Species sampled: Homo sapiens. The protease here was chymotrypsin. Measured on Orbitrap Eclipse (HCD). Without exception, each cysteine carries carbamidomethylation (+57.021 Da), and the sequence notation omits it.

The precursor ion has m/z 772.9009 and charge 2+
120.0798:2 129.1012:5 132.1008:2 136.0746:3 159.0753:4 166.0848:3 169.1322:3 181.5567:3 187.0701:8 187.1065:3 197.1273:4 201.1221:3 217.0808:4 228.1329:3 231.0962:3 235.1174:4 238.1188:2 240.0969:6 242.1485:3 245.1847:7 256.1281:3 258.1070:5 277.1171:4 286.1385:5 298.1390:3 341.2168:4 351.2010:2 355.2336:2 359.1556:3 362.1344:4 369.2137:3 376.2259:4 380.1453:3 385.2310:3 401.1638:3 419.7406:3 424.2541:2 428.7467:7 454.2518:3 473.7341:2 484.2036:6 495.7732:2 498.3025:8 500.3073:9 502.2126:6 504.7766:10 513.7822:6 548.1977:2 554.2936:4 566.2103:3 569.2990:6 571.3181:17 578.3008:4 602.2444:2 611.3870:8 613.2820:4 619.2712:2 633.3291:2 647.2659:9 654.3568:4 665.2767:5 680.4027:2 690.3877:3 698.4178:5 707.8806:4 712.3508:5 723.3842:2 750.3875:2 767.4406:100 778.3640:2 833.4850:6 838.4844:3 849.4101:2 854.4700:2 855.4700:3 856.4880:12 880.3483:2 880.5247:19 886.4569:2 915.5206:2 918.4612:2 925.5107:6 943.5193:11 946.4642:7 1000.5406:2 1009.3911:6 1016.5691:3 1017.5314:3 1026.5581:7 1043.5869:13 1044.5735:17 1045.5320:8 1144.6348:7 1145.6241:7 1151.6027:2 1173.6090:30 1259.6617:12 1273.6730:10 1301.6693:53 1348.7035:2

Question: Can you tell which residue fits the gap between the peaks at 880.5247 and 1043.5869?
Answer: Between the peaks lies a gap of 163.0622, matching tyrosine (Y), for which the residue mass is 163.0633.

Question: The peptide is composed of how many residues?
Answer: It has 14 residues.

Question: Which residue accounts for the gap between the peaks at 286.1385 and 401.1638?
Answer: The residue mass of aspartate (D) is 115.0269, which matches the gap of 115.0253.

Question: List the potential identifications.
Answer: DAVDTYIPVPARDL
Match confidence: 0.99
Runners-up: nothing close

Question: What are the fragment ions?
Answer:
y1 132.1008
y5 571.3181
y7 767.4406
y8 880.5247
y9 1043.5869
y10 1144.6348
y11 1259.6617
b2 187.0701
b3 286.1385
b4 401.1638
b5 502.2126
b6 665.2767
b7 778.3640
y5-NH3 554.2936
y9-NH3 1026.5581
y9-NH3++ 513.7822
b5-H2O 484.2036
b6-H2O 647.2659
a2 159.0753
internal-DTY-H2O 362.1344
internal-DTY 380.1453
Y immonium 136.0746

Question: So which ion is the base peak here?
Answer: The peak at m/z 767.4406 is assigned to y7, which represents the last 7 residues (PVPARDL), charge 1+.